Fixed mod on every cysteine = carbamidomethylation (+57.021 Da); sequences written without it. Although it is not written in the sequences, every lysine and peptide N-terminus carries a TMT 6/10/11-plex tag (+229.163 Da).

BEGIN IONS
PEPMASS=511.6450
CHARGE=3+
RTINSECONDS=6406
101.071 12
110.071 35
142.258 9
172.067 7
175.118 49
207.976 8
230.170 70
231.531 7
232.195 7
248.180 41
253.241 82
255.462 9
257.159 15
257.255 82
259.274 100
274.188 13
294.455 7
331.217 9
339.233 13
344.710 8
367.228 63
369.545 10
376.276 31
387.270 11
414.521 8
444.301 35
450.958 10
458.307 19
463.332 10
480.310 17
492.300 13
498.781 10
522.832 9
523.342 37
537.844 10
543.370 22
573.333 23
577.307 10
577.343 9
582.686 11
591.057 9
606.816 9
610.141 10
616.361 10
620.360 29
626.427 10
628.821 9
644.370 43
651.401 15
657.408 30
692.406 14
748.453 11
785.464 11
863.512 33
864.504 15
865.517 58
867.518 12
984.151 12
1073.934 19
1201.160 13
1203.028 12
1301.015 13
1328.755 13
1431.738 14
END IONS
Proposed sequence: TLVNQPQFK - 0.99
PTMs: only the fixed ones
Precursor mass error: +0.2 ppm
Matched intensity: 22%
Cleavages seen: 8 of 8
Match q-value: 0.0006
Protein: Elongation factor 1-gamma (MGAL_10B038562, A0A8B6FH66)
Position in protein: 189-197
Fragment ions:
* 376.276 = y1
* 523.342 = y2
* 651.401 = y3
* 748.453 = y4
* 331.217 = b1
* 444.301 = b2
* 543.370 = b3
* 657.408 = b4
* 785.464 = b5
* 864.504 = b6-18
* 101.071 = Q immonium
* 230.170 = intact tag

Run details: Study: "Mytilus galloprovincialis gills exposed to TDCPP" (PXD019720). Source species: Mytilus galloprovincialis. Mediterranean mussels were exposed for 7 and 28 days to seawater (control), an acetone solvent control, or 10 µg/L of the flame retardant TDCPP, and their gill proteomes were compared. Gill protein pools from the six treatments were labelled with TMT 6-plex, with one pool per treatment in each of three multiplexed experiments. Each experiment was split into eight high-pH reversed-phase fractions. Sample details: run type: fraction series; material: gills; mixed conditions: control, solvent control (acetone) and TDCPP 10 µg/L at 7 and 28 days; extract: high pH reversed-phase peptide fraction; fraction: fraction 7. Proteolysis: trypsin. The instrument in this experiment was LTQ Orbitrap Elite.